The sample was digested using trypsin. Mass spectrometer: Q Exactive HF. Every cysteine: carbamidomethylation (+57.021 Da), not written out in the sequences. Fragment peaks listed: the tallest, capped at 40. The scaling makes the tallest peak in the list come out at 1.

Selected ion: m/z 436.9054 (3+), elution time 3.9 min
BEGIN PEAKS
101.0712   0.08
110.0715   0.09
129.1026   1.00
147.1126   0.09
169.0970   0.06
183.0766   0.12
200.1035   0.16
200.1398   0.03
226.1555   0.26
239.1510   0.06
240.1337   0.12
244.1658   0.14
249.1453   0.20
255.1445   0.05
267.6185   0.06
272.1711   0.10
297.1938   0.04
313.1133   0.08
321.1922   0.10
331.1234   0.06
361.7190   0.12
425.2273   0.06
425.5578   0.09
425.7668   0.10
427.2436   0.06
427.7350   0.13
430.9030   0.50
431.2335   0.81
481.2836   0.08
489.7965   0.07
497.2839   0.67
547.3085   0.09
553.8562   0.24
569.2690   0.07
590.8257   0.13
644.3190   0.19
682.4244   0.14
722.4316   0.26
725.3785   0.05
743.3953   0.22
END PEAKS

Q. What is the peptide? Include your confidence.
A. QSDQKPKPQPR
Match confidence: 99%

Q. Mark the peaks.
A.
| m/z | ion |
|---|---|
| 272.17 | y_2+ +PR |
| 497.28 | y_4+ +PQ |
| 249.15 | y_4++ |
| 722.43 | y_6+ +PK |
| 361.72 | y_6++ |
| 425.77 | y_7++ +K |
| 489.80 | y_8++ +Q |
| 547.31 | y_9++ +D |
| 590.83 | y_10++ +S |
| 331.12 | b_3+ +QSD |
| 255.14 | y_2-NH3+ |
| 481.28 | y_8-NH3++ |
| 313.11 | b_3-H2O+ |
| 569.27 | b_5-H2O+ |
| 101.07 | a_1+ |
| 430.90 | p-H2O+++ |
| 431.23 | p-NH3+++ |
| 226.16 | int KP |

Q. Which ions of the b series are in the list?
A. b3.